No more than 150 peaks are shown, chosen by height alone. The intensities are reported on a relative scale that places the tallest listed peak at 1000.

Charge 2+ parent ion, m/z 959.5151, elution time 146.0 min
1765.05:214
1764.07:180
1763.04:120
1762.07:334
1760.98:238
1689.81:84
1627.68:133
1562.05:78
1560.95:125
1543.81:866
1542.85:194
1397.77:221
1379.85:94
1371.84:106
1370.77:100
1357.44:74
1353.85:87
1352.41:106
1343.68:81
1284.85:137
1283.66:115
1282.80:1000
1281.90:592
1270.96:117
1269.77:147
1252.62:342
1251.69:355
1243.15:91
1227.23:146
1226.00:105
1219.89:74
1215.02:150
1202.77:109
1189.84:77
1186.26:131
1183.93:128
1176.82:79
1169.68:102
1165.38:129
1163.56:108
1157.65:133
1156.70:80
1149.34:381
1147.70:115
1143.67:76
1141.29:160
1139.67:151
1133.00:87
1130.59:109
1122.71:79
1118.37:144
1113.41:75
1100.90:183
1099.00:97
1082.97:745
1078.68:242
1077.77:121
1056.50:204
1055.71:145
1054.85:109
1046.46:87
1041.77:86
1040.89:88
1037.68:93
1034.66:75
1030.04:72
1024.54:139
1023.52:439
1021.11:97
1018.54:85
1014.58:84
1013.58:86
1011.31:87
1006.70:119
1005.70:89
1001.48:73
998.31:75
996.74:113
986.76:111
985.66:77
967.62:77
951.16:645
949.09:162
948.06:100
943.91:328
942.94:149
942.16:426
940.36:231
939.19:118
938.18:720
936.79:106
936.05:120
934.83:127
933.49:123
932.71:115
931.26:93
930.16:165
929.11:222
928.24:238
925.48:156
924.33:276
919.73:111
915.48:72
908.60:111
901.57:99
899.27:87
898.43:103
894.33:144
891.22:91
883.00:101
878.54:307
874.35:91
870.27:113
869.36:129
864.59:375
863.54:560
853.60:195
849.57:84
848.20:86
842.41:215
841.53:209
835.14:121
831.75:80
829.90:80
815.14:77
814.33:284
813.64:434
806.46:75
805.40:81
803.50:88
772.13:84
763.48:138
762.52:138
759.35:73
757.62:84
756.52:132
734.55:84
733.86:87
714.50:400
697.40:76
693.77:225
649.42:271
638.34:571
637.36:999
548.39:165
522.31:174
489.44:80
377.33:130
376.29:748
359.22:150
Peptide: [+229.1629]-EYDGFTITITGDK[+229.1629] (99%)
Modified residues: a TMT 6/10/11-plex tag on the N-terminus and a TMT 6/10/11-plex tag on K13 | Monoisotopic mass: 1917.0137 Da | Explained intensity: 22% | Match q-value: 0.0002 | Protein: Tetratricopeptide repeat protein 13 (TTC13, Q8NBP0) | Residues: 686-698 | Neutral mass: 1917.016 Da | Stretches of unproven order: G4-F5, T6-I7, G11-D12
Peak assignments: 376.29 (y1); 548.39 (y3); 649.42 (y4); 762.52 (y5); 863.54 (y6); 1077.77 (y8); 1281.90 (y10); 359.22 (b1); 522.31 (b2); 637.36 (b3); 841.53 (b5); 1156.70 (b8); 1269.77 (b9); 1370.77 (b10); 1251.69 (b9-18); 1542.85 (b12 or y12-17); 377.33 (y1 isotope); 864.59 (y6 isotope); 1252.62 (b9-18 isotope); 1270.96 (b9 isotope); 1371.84 (b10 isotope)

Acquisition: This sample is of Homo sapiens origin. Experimental condition: run type: fraction series; strain: Jurkat; material: cells; health: T-cell acute lymphoblastic leukemia cell line; time: 4 hours; tmt channels: vehicle (DMSO) x3, ALV1 1 µM, ALV2 1 µM; fraction: 16. Proteolysis: trypsin. Run on Orbitrap Fusion Lumos, fragmented with CID. Fragments were measured at unit resolution, so match them within 0.5 m/z.